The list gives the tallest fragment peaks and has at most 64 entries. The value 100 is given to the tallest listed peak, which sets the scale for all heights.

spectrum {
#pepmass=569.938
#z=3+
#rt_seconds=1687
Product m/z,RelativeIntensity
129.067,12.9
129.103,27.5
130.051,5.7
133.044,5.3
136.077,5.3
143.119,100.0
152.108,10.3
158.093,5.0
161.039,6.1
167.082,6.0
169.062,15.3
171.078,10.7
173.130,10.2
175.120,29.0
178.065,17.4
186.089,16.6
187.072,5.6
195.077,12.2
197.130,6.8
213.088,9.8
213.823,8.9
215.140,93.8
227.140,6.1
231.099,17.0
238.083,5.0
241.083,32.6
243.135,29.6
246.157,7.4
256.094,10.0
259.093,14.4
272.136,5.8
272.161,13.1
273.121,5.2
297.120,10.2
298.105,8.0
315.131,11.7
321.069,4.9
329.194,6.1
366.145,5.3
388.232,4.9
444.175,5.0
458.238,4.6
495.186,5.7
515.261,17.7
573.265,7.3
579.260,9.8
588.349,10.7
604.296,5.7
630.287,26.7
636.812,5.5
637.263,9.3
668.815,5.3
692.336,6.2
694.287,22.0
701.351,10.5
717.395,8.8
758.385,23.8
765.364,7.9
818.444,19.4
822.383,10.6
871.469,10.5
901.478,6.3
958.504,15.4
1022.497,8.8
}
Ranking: {"LEEEGQSLKDE(+57.02)M(+15.99)AR": "70%", "LEEEGQSLKD(+57.02)EM(+15.99)AR": "5%", "something else": "25%"}
The doubt is over which residue is modified.
Neutral mass: 1706.792 Da
What each peak is for the leading candidate: a2 (215.140) | b2 (243.135) | y1 (175.120) | y5-CH4SO (630.287) | y6-CH4SO (758.385) | y5 (694.287) | y4-CH4SO (515.261) | y8-CH4SO (958.504) | internal EGQ (315.131) | y6 (822.383) | y7-CH4SO (871.469) | internal EGQ-H2O (297.120) | y4 (579.260) | y8 (1022.497) | y2 (246.157) | y3-CH4SO (329.194) | y10²⁺ (604.296) | y11-CH4SO²⁺ (636.812) | y11²⁺ (668.815) | internal GQS (273.121) | y1-NH3 (158.093) | internal EEGQ (444.175)

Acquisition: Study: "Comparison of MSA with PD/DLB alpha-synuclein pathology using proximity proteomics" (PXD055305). The sample was prepared from Homo sapiens. Recorded for this sample: material: post-mortem brain sections (striatum and midbrain, pooled); extract: streptavidin bead capture of BAR-biotinylated proteins. The proteins had been digested by trypsin. Instrument: Orbitrap Fusion, HCD.